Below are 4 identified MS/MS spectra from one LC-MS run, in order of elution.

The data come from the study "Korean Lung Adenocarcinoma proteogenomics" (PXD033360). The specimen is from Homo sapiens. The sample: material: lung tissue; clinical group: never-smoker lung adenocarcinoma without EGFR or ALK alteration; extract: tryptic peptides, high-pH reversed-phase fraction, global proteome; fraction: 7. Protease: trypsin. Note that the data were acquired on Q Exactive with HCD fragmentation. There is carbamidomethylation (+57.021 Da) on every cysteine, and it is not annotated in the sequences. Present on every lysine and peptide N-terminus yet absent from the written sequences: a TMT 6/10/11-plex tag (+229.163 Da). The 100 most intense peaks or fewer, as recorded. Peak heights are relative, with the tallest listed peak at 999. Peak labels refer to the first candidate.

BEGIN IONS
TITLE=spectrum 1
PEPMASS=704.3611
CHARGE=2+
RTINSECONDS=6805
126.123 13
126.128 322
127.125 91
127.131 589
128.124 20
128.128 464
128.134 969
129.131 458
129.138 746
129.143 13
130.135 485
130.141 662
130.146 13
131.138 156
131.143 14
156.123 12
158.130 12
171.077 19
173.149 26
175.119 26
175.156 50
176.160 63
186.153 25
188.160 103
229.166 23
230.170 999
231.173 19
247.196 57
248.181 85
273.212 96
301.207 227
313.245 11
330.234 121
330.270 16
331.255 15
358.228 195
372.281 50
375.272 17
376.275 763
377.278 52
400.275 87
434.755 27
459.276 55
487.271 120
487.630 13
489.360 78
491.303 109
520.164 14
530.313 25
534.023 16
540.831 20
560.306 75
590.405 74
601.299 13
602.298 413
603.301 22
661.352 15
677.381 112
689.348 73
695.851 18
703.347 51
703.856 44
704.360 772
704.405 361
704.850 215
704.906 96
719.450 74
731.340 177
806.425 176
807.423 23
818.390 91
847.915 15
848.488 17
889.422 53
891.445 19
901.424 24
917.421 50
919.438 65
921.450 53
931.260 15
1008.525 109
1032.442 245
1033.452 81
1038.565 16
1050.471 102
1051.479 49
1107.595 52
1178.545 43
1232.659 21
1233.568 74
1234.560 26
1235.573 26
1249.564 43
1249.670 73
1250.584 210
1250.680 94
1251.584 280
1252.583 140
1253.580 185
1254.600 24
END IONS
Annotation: 126.123 = reporter ion; 126.128 = reporter ion; 127.125 = reporter ion; 127.131 = reporter ion; 128.124 = reporter ion; 128.128 = reporter ion; 128.134 = reporter ion; 129.131 = reporter ion; 129.138 = reporter ion; 129.143 = reporter ion; 130.135 = reporter ion; 130.141 = reporter ion; 130.146 = reporter ion; 131.138 = reporter ion; 131.143 = reporter ion; 230.170 = cleaved tag; 231.173 = cleaved tag isotope; 330.234 = a1; 358.228 = b1; 376.275 = y1; 377.278 = y1 isotope; 459.276 = a2; 487.271 = b2; 491.303 = y2; 602.298 = b3; 603.301 = b3 isotope; 677.381 = y3; 695.851 = p-17^2; 703.347 = a4; 704.360 = p^2; 731.340 = b4; 806.425 = y4; 807.423 = y4 isotope; 889.422 = a5; 917.421 = b5; 921.450 = y5; 1032.442 = b6; 1033.452 = b6 isotope
Sequence: QEDEWDK
P(correct): 99%
Chemical formula: C56[13C]8H96N12[15N]2O21; Calculated monoisotopic mass: 1406.7084 Da; Mass error: -0.5 ppm

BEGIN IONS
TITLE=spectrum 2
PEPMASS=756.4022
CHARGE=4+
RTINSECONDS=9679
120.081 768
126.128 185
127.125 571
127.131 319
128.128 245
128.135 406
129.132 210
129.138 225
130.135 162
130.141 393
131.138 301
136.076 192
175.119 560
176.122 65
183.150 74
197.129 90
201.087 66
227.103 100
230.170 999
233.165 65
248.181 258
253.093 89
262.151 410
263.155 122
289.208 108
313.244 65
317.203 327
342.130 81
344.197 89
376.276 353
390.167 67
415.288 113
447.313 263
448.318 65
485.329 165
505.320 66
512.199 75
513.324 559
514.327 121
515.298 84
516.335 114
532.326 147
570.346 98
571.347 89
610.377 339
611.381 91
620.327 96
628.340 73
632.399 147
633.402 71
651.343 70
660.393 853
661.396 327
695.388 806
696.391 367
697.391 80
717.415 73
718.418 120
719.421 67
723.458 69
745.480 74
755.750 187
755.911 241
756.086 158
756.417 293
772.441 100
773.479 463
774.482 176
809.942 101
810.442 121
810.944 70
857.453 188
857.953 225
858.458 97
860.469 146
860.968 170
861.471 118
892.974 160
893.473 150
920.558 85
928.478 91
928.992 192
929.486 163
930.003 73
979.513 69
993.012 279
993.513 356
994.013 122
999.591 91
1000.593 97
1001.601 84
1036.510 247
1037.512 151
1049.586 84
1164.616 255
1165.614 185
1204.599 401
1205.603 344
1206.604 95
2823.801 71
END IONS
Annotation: 120.081 = immonium F; 126.128 = reporter ion; 127.125 = reporter ion; 127.131 = reporter ion; 128.128 = reporter ion; 128.135 = reporter ion; 129.132 = reporter ion; 129.138 = reporter ion; 130.135 = reporter ion; 130.141 = reporter ion; 131.138 = reporter ion; 136.076 = immonium Y; 175.119 = y1; 176.122 = y1 isotope; 197.129 = int(PV); 227.103 = int(PE); 230.170 = cleaved tag; 253.093 = int(DH); 289.208 = a1; 317.203 = b1; 342.130 = int(PED); 344.197 = int(PVF); 415.288 = int(GK); 485.329 = a3; 513.324 = b3; 514.327 = b3 isotope; 515.298 = y4-17; 516.335 = int(TGK); 532.326 = y4; 632.399 = a4; 633.402 = a4 isotope; 651.343 = b9^2; 660.393 = b4; 661.396 = b4 isotope; 695.388 = y5; 696.391 = y5 isotope; 697.391 = y5 2nd isotope; 745.480 = a5; 773.479 = b5; 774.482 = b5 isotope; 809.942 = y12^2; 810.442 = y12^2 isotope; 810.944 = y12^2 2nd isotope; 860.469 = y13^2; 860.968 = y13^2 isotope; 861.471 = y13^2 2nd isotope; 928.992 = y14^2; 929.486 = y14^2 isotope; 1036.510 = y8; 1037.512 = y8 isotope; 1049.586 = b7; 1164.616 = b8; 1165.614 = b8 isotope; 1204.599 = y10; 1205.603 = y10 isotope; 1206.604 = y10 2nd isotope
Sequence: SPVFLFEDHTGKPAPEDYPLFR picked at isotope +2
P(correct): 99%
Chemical formula: C137[13C]8H212N30[15N]2O38; Calculated monoisotopic mass: 3019.5849 Da

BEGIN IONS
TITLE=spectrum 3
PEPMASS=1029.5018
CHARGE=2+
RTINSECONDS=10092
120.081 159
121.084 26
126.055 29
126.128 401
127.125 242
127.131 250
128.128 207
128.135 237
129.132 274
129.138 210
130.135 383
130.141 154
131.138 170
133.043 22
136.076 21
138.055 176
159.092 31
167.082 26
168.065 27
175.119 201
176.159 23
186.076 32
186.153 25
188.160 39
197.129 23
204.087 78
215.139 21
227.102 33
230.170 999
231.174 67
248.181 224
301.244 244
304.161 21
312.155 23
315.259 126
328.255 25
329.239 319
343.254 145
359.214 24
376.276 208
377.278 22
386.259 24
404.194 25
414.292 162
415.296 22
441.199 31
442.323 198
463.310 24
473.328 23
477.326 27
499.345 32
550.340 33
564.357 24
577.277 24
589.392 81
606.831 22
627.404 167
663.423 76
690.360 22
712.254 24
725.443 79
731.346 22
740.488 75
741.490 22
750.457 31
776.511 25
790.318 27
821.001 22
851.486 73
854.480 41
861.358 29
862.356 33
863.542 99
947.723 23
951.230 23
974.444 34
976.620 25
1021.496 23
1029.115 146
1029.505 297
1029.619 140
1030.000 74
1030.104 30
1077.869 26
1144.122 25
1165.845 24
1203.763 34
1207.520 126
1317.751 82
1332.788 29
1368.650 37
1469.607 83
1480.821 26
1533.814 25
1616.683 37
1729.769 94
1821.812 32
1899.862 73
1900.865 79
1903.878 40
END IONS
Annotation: 120.081 = immonium F; 121.084 = immonium F isotope; 126.128 = reporter ion; 127.125 = reporter ion; 127.131 = reporter ion; 128.128 = reporter ion; 128.135 = reporter ion; 129.132 = reporter ion; 129.138 = reporter ion; 130.135 = reporter ion; 130.141 = reporter ion; 131.138 = reporter ion; 133.043 = immonium C(cam); 175.119 = y1; 230.170 = cleaved tag; 231.174 = cleaved tag isotope; 301.244 = a1; 304.161 = y2; 329.239 = b1; 442.323 = b2; 577.277 = y4; 589.392 = b3; 690.360 = y5; 851.486 = b5; 1029.505 = p^2; 1030.000 = p^2 isotope; 1207.520 = y9; 1368.650 = b9; 1469.607 = y11; 1616.683 = y12; 1729.769 = y13
Sequence: VLFFDCNNEICIER
P(correct): 99%
Chemical formula: C87[13C]4H141N22[15N]O27S2; Calculated monoisotopic mass: 2056.9913 Da; Mass error: -1.1 ppm

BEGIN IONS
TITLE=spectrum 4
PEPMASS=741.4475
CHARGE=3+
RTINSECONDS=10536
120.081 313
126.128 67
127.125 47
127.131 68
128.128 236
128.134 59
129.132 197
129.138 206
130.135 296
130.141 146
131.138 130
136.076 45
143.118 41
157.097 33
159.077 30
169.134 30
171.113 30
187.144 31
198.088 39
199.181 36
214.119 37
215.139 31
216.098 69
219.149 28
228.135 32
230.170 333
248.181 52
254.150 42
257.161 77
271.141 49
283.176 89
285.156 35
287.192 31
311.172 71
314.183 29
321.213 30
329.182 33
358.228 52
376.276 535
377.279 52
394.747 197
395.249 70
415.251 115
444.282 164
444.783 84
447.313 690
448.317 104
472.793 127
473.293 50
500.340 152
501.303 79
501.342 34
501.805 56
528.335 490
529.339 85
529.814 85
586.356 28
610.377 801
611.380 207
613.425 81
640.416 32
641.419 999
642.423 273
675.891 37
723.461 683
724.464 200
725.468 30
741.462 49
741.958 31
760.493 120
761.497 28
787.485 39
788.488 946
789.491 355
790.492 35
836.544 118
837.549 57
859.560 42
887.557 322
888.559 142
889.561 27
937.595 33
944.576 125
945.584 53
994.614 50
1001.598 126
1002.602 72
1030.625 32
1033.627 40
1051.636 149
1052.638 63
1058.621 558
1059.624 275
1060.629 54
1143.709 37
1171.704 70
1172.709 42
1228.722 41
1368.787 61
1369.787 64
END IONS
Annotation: 120.081 = immonium F; 126.128 = reporter ion; 127.125 = reporter ion; 127.131 = reporter ion; 128.128 = reporter ion; 128.134 = reporter ion; 129.132 = reporter ion; 129.138 = reporter ion; 130.135 = reporter ion; 130.141 = reporter ion; 131.138 = reporter ion; 136.076 = immonium Y; 143.118 = int(GL-28); 157.097 = int(VG); 159.077 = int(GT); 171.113 = int(GL); 187.144 = int(TI-28); 198.088 = int(GGT-18); 214.119 = int(VGG); 215.139 = int(TI); 216.098 = int(GGT); 228.135 = int(GGI); 230.170 = cleaved tag; 271.141 = int(VGGG); 285.156 = int(GGGI); 287.192 = b1; 329.182 = int(IGGT); 358.228 = b2; 376.276 = y1; 377.279 = y1 isotope; 415.251 = b3; 447.313 = y2; 448.317 = y2 isotope; 500.340 = a4; 501.342 = a4 isotope; 528.335 = b4; 529.339 = b4 isotope; 610.377 = y3; 611.380 = y3 isotope; 613.425 = a5; 641.419 = b5; 642.423 = b5 isotope; 723.461 = y4; 724.464 = y4 isotope; 725.468 = y4 2nd isotope; 760.493 = a6; 761.497 = a6 isotope; 788.488 = b6; 789.491 = b6 isotope; 790.492 = b6 2nd isotope; 836.544 = y5; 837.549 = y5 isotope; 859.560 = a7; 887.557 = b7; 888.559 = b7 isotope; 889.561 = b7 2nd isotope; 937.595 = y6; 944.576 = b8; 945.584 = b8 isotope; 994.614 = y7; 1001.598 = b9; 1002.602 = b9 isotope; 1030.625 = a10; 1033.627 = y8-18; 1051.636 = y8; 1052.638 = y8 isotope; 1058.621 = b10; 1059.624 = b10 isotope; 1060.629 = b10 2nd isotope; 1143.709 = a11; 1171.704 = b11; 1172.709 = b11 isotope; 1228.722 = b12; 1368.787 = b14-18; 1369.787 = b14-18 isotope
Sequence: GAGLLFVGGGIGGTILYAK
P(correct): 99%
Chemical formula: C99[13C]8H174N22[15N]2O26; Calculated monoisotopic mass: 2221.3240 Da; Mass error: -1.5 ppm